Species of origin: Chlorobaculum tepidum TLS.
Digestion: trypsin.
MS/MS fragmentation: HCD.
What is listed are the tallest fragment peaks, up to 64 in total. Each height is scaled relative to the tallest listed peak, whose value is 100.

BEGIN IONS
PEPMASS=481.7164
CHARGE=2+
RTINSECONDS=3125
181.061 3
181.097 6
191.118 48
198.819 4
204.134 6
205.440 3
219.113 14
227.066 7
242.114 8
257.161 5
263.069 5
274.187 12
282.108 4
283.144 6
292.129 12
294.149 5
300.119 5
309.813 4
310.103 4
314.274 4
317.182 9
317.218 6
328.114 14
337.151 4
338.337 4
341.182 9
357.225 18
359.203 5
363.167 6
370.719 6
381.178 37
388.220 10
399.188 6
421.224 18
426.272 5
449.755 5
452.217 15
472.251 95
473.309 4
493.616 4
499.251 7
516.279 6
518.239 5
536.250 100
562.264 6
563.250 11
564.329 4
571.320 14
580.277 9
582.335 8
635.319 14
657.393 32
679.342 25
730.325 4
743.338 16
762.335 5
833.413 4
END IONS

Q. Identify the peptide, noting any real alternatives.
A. (pyro)-QDTVDM(ox)VR
Confidence: 99%

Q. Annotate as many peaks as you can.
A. {"y2": 274.187, "y3": 421.224, "y4": 536.250, "y5": 635.319, "b2": 227.066, "b3": 328.114, "y2-NH3": 257.161, "y3-CH4SO": 357.225, "y4-CH4SO": 472.251, "y4-H2O": 518.239, "y5-CH4SO": 571.320, "b3-H2O": 310.103, "a3": 300.119}
Probably mixed in: AFYQASM(ox)K/2 at m/z 481.23, with b2 219.113, y2 294.149, y3 381.178, y4 452.217, y5 580.277, y6 743.338